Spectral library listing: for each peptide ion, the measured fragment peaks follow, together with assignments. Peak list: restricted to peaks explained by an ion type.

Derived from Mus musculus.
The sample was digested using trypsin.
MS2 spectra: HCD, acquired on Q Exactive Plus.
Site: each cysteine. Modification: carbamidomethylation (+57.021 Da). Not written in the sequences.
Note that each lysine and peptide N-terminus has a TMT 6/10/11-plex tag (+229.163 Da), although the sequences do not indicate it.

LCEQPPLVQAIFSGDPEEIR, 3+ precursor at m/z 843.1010
101.071(6) <imm(Q)>
102.055(5) <imm(E)>
120.081(17) <imm(F)>
158.092(5) <y1-NH3>
172.108(4) <int. QA-CO>
175.118(25) <y1>
183.149(5) <int. PL-CO>
199.107(4) <int. PE-CO>
200.102(8) <int. QA>
211.143(4) <int. PL>
227.102(7) <int. PE>
228.134(13) <int. VQ>
230.169(18) <cleaved tag>
288.202(24) <y2>
299.170(5) <int. VQA>
308.196(17) <int. PPL>
313.186(4) <int. QAI>
343.253(8) <b1>
356.144(12) <int. PEE>
407.264(13) <int. PPLV>
417.244(7) <y3>
503.283(10) <b2>
535.323(12) <int. PPLVQ>
604.333(4) <a3>
626.312(6) <y5-NH3>
632.325(15) <b3>
643.339(100) <y5>
732.389(11) <a4>
742.375(4) <b4-H2O>
760.383(94) <b4>
815.387(7) <y7>
902.417(12) <y8>
1039.575(4) <a7>
1049.485(20) <y9>
1067.571(17) <b7>
1162.565(6) <y10>
1166.639(9) <b8>
1233.608(5) <y11>
Conf.: 99%